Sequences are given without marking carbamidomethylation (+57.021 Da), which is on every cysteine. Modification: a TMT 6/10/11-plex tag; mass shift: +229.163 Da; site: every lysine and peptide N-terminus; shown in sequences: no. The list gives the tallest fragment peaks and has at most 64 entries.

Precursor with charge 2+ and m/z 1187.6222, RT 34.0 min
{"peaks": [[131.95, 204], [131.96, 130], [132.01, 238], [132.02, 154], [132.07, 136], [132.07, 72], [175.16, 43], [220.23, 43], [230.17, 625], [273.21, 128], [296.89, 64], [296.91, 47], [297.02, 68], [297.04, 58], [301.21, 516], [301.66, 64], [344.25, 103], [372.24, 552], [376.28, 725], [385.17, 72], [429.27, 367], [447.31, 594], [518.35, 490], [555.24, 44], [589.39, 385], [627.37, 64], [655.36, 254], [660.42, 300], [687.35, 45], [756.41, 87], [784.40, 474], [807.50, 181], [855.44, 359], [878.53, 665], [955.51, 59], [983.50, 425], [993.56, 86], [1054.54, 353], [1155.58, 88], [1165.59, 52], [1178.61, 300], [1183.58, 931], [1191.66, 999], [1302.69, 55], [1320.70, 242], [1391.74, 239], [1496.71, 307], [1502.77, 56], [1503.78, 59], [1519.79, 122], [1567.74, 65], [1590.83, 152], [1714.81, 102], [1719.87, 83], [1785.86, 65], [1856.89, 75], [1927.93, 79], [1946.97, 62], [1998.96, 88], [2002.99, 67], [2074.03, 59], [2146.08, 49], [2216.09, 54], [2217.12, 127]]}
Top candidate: AAGPEEAQAEPTDAFAAAAK (confident, 99%)
Chemical formula: C98[13C]8H166N24[15N]2O35
Mass error: +3.4 ppm
Observed mass: 2373.230 Da
Residues the ladder does not order: P4-E5, P11-T12
Matched peaks: {"1191.66": "y10", "1183.58": "b10", "376.28": "y1", "878.53": "y7", "230.17": "whole tag", "447.31": "y2", "372.24": "b2", "301.21": "b1", "518.35": "y3", "784.40": "b6", "983.50": "b8", "589.39": "y4", "429.27": "b3", "855.44": "b7", "1054.54": "b9", "1496.71": "b13", "660.42": "y5", "1178.61": "prec-H2O^2", "655.36": "b5", "1320.70": "y11", "1391.74": "y12", "807.50": "y6", "1590.83": "y14", "273.21": "a1", "1519.79": "y13", "344.25": "a2", "1714.81": "b15", "1155.58": "a10", "1998.96": "b19", "756.41": "a6", "993.56": "y8", "1719.87": "y15", "1927.93": "b18", "1856.89": "b17", "385.17": "internal PTDA", "2002.99": "y18", "1567.74": "b14", "1785.86": "b16", "627.37": "a5", "1503.78": "y13-NH3+i", "2074.03": "y19", "955.51": "a8", "1502.77": "y13-NH3", "1302.69": "y11-H2O", "555.24": "internal PEEAQ"}

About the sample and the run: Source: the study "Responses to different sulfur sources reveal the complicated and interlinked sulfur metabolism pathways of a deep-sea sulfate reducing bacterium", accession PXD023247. The sample was sourced from Oceanidesulfovibrio marinus. Sample details: run type: fraction series; strain: CS1; material: cells. The protease used was trypsin. Instrument: Q Exactive Plus (fragmentation by HCD).